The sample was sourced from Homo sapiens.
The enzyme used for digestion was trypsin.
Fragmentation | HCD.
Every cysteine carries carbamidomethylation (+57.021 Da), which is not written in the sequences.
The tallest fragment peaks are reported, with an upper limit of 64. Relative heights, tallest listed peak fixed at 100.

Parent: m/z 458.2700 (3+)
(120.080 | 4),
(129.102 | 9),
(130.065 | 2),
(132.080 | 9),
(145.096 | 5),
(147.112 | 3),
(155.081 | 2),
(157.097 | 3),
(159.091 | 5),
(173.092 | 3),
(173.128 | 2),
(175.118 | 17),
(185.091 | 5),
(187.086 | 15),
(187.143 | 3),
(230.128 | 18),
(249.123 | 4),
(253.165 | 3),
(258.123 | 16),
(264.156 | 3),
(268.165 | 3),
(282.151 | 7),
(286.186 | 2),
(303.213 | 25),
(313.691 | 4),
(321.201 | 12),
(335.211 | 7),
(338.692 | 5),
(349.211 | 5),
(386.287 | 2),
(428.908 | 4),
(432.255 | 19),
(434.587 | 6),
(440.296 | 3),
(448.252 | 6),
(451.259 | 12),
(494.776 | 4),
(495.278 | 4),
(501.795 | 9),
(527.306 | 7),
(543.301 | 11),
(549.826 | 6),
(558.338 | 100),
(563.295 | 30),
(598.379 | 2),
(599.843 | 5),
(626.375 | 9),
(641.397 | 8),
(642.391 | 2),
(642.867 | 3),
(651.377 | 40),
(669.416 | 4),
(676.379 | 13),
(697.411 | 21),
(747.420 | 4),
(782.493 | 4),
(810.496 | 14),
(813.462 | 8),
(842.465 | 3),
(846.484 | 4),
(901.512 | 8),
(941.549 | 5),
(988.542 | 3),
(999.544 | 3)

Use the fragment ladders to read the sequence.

Precursor record: m/z 458.2700 | charge 3+ | neutral mass 1371.788 Da.

y ladder, starting at 19.018 for water plus a proton, read from the C-terminus:
y1 175.118: +156.100 = R
y2 303.213: +128.095 = K
y3 432.255: +129.042 = E
y4 563.295: +131.040 = M
y5 676.379: +113.084 = L/I
y6 747.420: +71.041 = A
y7 846.484: +99.064 = V
How far from the last y ion to MH+? 526.31 = a stretch that the mass alone does not identify

b ions: N-terminus first, starting mass one proton (1.007):
b2 258.123: +257.116 = a gap, perhaps A + W, or E + Q
b4 527.306: +269.183 = a gap, perhaps L/I + R
b5 626.375: +99.069 = V
b6 697.411: +71.036 = A
b7 810.496: +113.085 = L/I

Combined: [257.116 Da][269.183 Da]VALMEKR. These steps give only the mass of each gap. Any L could be I.

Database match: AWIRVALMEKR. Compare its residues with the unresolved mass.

The gap of 257.116 is AW, calculated 257.116.
The gap of 269.183 is IR, calculated 269.185.
Whole peptide: calculated 1371.781 Da, measured 1371.788.

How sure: good, 90%
What each peak is: 175.12 is y1 +R, 303.21 is y2 +K, 432.26 is y3 +E, 563.30 is y4 +M, 282.15 is y4^2, 676.38 is y5 +L, 338.69 is y5^2, 747.42 is y6 +A, 846.48 is y7 +V, 501.80 is y8^2 +R, 558.34 is y9^2 +I, 651.38 is y10^2 +W, 434.59 is y10^3, 258.12 is b2 +AW, 527.31 is b4 +IR, 264.16 is b4^2, 626.38 is b5 +V, 313.69 is b5^2, 697.41 is b6 +A, 349.21 is b6^2, 810.50 is b7 +L, 599.84 is b10^2 +MEK, 286.19 is y2-NH3, 549.83 is y9-NH3^2, 642.87 is y10-NH3^2, 230.13 is a2, 598.38 is a5, 669.42 is a6, 440.30 is IRVA internal, 159.09 is immonium W